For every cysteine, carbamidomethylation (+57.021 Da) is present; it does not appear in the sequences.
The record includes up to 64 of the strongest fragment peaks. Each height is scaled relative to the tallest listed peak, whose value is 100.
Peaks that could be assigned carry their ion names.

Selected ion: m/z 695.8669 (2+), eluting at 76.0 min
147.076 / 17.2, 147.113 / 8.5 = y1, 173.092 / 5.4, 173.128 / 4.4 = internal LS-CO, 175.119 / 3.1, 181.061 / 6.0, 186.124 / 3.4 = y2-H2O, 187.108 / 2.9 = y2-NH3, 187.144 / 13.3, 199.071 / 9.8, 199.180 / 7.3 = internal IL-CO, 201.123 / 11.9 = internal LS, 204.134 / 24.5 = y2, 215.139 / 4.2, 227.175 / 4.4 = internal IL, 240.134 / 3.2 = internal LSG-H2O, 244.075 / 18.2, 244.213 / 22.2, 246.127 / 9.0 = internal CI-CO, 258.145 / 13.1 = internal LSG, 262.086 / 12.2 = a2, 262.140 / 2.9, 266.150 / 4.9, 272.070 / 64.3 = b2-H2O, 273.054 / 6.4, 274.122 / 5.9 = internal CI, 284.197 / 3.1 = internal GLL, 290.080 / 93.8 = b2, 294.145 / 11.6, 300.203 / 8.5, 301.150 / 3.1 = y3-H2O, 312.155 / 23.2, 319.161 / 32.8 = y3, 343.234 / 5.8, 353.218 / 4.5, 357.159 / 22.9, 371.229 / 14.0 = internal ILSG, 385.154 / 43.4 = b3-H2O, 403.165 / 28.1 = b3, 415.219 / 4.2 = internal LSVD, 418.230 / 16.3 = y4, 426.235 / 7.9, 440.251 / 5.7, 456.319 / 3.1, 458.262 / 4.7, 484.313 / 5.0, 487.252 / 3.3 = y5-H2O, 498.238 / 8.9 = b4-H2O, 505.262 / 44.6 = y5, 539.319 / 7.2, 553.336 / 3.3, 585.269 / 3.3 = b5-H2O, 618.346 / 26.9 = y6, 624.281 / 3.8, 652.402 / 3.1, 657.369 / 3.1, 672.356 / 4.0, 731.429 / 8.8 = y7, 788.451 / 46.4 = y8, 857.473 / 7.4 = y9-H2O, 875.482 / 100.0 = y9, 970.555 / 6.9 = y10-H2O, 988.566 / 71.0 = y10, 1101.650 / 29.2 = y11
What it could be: {"ECILSGLLSVDGK": "99%"}
Mods: only the fixed ones; Chemical formula: C59H103N15O21S; Calculated mass: 1389.7174 Da; Precursor error: +1.4 ppm; Explained intensity: 76%; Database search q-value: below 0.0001

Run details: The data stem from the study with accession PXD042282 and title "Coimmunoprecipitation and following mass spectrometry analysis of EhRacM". Sample species: Entamoeba histolytica HM-1:IMSS. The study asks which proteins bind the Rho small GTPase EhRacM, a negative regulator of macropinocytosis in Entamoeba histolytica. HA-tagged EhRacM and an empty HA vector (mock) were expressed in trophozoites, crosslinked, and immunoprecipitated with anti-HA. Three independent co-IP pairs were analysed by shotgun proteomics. Conditions of this sample: strain: HM-1:IMSS; material: trophozoites; genotype: empty vector (pEhEx-HA mock); treatment: DSP crosslinking; medium: BIS medium; extract: anti-HA co-immunoprecipitation eluate. Digestion protease: trypsin. Spectra were acquired on Orbitrap Fusion Lumos.